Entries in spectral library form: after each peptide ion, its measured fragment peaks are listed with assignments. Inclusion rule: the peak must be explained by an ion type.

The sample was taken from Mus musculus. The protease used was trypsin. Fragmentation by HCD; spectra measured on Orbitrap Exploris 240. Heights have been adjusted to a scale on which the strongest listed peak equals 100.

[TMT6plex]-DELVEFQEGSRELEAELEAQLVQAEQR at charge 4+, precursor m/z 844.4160
#1 120.079 -> 19 [imm F]
#2 158.090 -> 3 [y1-NH3]
#3 172.106 -> 2 [int. AQ-CO]
#4 173.089 -> 4 [int. EA-CO]
#5 175.116 -> 11 [y1]
#6 183.073 -> 7 [int. EA-H2O]
#7 200.100 -> 12 [int. AQ]
#8 201.084 -> 6 [int. EA]
#9 215.135 -> 6 [int. EL-CO]
#10 225.119 -> 2 [int. EL-H2O]
#11 228.131 -> 3 [int. VQ]
#12 230.166 -> 5 [whole tag]
#13 243.130 -> 10 [int. EL]
#14 258.105 -> 2 [int. QE]
#15 276.129 -> 3 [int. FQ]
#16 286.146 -> 5 [y2-NH3]
#17 299.167 -> 2 [int. VQA]
#18 303.173 -> 17 [y2]
#19 311.130 -> 3 [int. EAQ-H2O]
#20 313.182 -> 3 [int. AQL]
#21 314.166 -> 4 [int. LEA]
#22 329.140 -> 4 [int. EAQ]
#23 345.191 -> 5 [b1]
#24 432.213 -> 5 [y3]
#25 474.233 -> 7 [b2]
#26 486.222 -> 2 [y4-NH3]
#27 503.249 -> 22 [y4]
#28 559.320 -> 3 [a3]
#29 587.315 -> 15 [b3]
#30 613.296 -> 5 [y5-H2O]
#31 614.277 -> 8 [y5-NH3]
#32 631.305 -> 38 [y5]
#33 658.387 -> 2 [a4]
#34 686.381 -> 15 [b4]
#35 730.371 -> 50 [y6]
#36 760.371 -> 6 [b11²⁺]
#37 787.430 -> 2 [a5]
#38 815.421 -> 26 [b5]
#39 824.890 -> 10 [b12²⁺]
#40 826.430 -> 3 [y7-NH3]
#41 881.431 -> 10 [b13²⁺]
#42 945.952 -> 34 [b14²⁺]
#43 954.485 -> 6 [y8-NH3]
#44 962.487 -> 5 [b6]
#45 971.509 -> 17 [y8]
#46 981.469 -> 26 [b15²⁺]
#47 1036.985 -> 5 [b16-H2O²⁺]
#48 1042.543 -> 12 [y9]
#49 1045.990 -> 100 [b16²⁺]
#50 1090.546 -> 4 [b7]
#51 1102.530 -> 18 [b17²⁺]
#52 1158.542 -> 3 [b18-NH3²⁺]
#53 1167.052 -> 21 [b18²⁺]
#54 1171.586 -> 5 [y10]
#55 1202.567 -> 8 [b19²⁺]
#56 1219.585 -> 3 [b8]
#57 1266.597 -> 6 [b20²⁺]
Estimated probability: 0.99

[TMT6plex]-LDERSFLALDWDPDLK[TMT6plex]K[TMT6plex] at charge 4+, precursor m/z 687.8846
#1 120.079 -> 17 [imm F]
#2 159.089 -> 12 [imm W]
#3 213.083 -> 5 [int. DP]
#4 230.167 -> 31 [whole tag]
#5 343.249 -> 4 [b1]
#6 376.270 -> 21 [y1]
#7 415.727 -> 3 [b5²⁺]
#8 423.806 -> 42 [y3²⁺]
#9 458.274 -> 27 [b2]
#10 472.805 -> 2 [y4-NH3²⁺]
#11 481.319 -> 3 [y4²⁺]
#12 489.259 -> 3 [b6²⁺]
#13 529.844 -> 100 [y5²⁺]
#14 545.800 -> 4 [b7²⁺]
#15 559.321 -> 2 [a3]
#16 581.317 -> 9 [b8²⁺]
#17 587.317 -> 2 [b3]
#18 587.356 -> 3 [y6²⁺]
#19 587.861 -> 4 [y6²⁺ isotope]
#20 637.860 -> 3 [b9²⁺]
#21 638.358 -> 3 [b9²⁺ isotope]
#22 680.393 -> 11 [y7²⁺]
#23 695.370 -> 39 [b10²⁺]
#24 726.387 -> 2 [b4-NH3]
#25 733.521 -> 3 [y2]
#26 737.909 -> 7 [y8²⁺]
#27 764.419 -> 6 [y15³⁺]
#28 788.411 -> 6 [b11²⁺]
#29 813.418 -> 8 [b5-NH3]
#30 829.966 -> 4 [y10²⁺]
#31 837.417 -> 4 [b12-NH3²⁺]
#32 845.921 -> 37 [b12²⁺]
#33 846.604 -> 2 [y3]
#34 960.482 -> 8 [b6-NH3]
#35 1058.680 -> 6 [y5]
#36 1073.566 -> 4 [b7-NH3]
#37 1144.600 -> 4 [b8-NH3]
#38 1389.733 -> 7 [b10]
#39 1690.834 -> 5 [b12]
Estimated probability: 0.99

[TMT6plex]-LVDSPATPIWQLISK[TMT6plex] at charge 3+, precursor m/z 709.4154
#1 159.089 -> 90 [imm W]
#2 183.146 -> 28 [int. PI-CO]
#3 211.141 -> 20 [int. PI]
#4 230.166 -> 26 [whole tag]
#5 252.131 -> 13 [int. PAT-H2O]
#6 270.141 -> 5 [int. PAT]
#7 315.140 -> 26 [int. WQ]
#8 343.249 -> 12 [b1]
#9 376.270 -> 46 [y1]
#10 397.217 -> 9 [int. PIW]
#11 428.222 -> 7 [int. IWQ]
#12 442.315 -> 12 [b2]
#13 463.300 -> 100 [y2]
#14 525.273 -> 13 [int. PIWQ]
#15 557.341 -> 53 [b3]
#16 576.383 -> 97 [y3]
#17 616.379 -> 6 [a4]
#18 626.362 -> 9 [b4-H2O]
#19 644.371 -> 69 [b4]
#20 689.464 -> 54 [y4]
#21 741.422 -> 9 [b5]
#22 784.463 -> 8 [a6]
#23 800.493 -> 16 [y5-NH3]
#24 812.457 -> 49 [b6]
#25 817.522 -> 24 [y5]
#26 885.509 -> 16 [a7]
#27 895.493 -> 49 [b7-H2O]
#28 913.503 -> 74 [b7]
#29 1003.597 -> 5 [y6]
#30 1010.552 -> 9 [b8]
#31 1095.642 -> 10 [a9]
#32 1123.635 -> 38 [b9]
Estimated probability: 0.99

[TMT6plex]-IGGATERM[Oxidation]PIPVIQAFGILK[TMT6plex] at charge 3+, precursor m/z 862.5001
#1 112.085 -> 4 [imm R-NH3]
#2 120.079 -> 9 [imm F]
#3 230.166 -> 83 [whole tag]
#4 310.207 -> 8 [int. IPV]
#5 315.254 -> 23 [a1]
#6 343.249 -> 21 [b1]
#7 376.270 -> 53 [y1]
#8 400.268 -> 6 [b2]
#9 438.264 -> 6 [int. PVIQ]
#10 457.290 -> 6 [b3]
#11 457.759 -> 21 [b7²⁺]
#12 489.352 -> 47 [y2]
#13 528.326 -> 7 [b4]
#14 601.377 -> 4 [a5]
#15 602.435 -> 12 [y3]
#16 629.371 -> 8 [b5]
#17 636.342 -> 6 [b10²⁺]
#18 659.455 -> 52 [y4]
#19 758.410 -> 11 [b6]
#20 806.520 -> 32 [y5]
#21 841.166 -> 100 [precursor-CH4SO³⁺]
#22 877.554 -> 30 [y6]
#23 886.511 -> 4 [a7]
#24 897.483 -> 12 [b7-NH3]
#25 914.511 -> 4 [b7]
#26 988.593 -> 6 [y7-NH3]
#27 1005.612 -> 15 [y7]
#28 1044.521 -> 8 [b8-NH3]
#29 1118.699 -> 9 [y8]
#30 1207.680 -> 9 [b10-CH4SO]
#31 1314.810 -> 19 [y10]
Estimated probability: 0.99